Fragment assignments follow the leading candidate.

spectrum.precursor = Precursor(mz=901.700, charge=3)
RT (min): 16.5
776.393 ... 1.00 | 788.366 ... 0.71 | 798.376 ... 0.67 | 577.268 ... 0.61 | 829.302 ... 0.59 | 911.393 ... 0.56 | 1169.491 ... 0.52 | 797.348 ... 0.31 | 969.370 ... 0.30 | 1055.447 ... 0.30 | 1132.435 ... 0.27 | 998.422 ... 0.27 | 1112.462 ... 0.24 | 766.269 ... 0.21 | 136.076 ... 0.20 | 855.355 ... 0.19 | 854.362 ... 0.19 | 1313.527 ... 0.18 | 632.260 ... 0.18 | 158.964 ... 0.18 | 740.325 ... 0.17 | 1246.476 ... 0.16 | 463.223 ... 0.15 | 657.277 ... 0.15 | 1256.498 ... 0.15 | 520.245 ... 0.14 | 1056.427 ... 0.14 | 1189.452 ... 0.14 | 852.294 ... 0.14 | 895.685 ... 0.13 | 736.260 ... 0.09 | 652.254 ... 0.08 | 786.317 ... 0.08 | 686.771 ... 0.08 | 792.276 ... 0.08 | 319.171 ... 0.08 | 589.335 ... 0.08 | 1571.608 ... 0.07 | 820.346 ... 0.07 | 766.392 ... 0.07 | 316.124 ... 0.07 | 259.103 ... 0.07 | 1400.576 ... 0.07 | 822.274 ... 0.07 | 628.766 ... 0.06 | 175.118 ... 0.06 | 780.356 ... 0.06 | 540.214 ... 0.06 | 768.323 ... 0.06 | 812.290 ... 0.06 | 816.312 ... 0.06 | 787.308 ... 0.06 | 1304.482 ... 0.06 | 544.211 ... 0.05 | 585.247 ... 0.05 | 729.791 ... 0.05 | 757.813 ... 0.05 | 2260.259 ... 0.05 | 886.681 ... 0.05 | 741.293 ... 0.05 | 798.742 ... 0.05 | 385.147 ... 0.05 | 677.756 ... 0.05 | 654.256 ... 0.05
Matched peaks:
mz,ion
175.118,y1 +R
319.171,y3 +GS
463.223,y5 +GS
520.245,y6 +G
577.268,y7 +G
740.325,y8 +Y
797.348,y9 +G
854.362,y10 +G
911.393,y11 +G
998.422,y12 +S
1055.447,y13 +G
1112.462,y14 +G
1169.491,y15 +G
585.247,y15++
628.766,y16++ +S
1313.527,y17 +G
657.277,y17++
1400.576,y18 +S
757.813,y20++ +GG
786.317,y21++ +G
259.103,b4
316.124,b5 +G
540.214,b7 +HS
654.256,b9 +GG
741.293,b10 +S
969.370,b13 +GGN
1132.435,b14 +Y
1189.452,b15 +G
1246.476,b16 +G
652.254,b17++ +G
686.771,b18-H2O++
787.308,b21-H2O++
816.312,b22-NH3++
895.685,parent-H2O+++
136.076,imm(Y)
Suggested sequence: GSGGGHSGGSGGNYGGGSGSGGGSGGGYGGGSGSR
Estimated probability: 0.99
Elemental formula: C102H151N41O47 | Explained intensity: 53% | Bond coverage: 25 of 34 | Source protein: Keratin, type I cytoskeletal 9 (KRT9, P35527) | Protein positions: 545-579 | Taxon: Homo sapiens | Residues the ladder does not order: G1-G4, H6-S7, G11-N13, G31-S32, G33-S34

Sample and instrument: The sample originates from Homo sapiens. The fragmentation method was HCD.